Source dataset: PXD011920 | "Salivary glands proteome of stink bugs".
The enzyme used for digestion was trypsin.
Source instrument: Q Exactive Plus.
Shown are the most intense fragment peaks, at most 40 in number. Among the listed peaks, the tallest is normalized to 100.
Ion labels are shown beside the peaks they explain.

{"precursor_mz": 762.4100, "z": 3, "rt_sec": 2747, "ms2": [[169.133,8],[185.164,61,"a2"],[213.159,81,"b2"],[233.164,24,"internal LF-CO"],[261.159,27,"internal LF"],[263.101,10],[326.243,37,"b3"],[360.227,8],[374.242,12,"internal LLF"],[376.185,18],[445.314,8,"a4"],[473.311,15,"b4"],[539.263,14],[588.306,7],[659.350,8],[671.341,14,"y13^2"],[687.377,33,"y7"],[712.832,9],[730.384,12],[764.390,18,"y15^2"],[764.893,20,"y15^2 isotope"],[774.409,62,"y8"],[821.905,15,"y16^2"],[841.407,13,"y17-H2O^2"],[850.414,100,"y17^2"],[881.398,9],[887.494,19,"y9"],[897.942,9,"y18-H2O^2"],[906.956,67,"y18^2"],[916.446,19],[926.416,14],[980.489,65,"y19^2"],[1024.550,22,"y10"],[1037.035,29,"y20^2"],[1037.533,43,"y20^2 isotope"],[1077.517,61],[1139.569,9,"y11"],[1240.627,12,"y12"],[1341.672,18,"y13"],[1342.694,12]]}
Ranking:
  VLLFLGDSVTTDHISPAGSISR 0.99
Modifications: none
Molecular formula: C101H165N27O33
Mass error: +0.8 ppm
Matched intensity: 80%
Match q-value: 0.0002
Precursor neutral mass: 2284.208 Da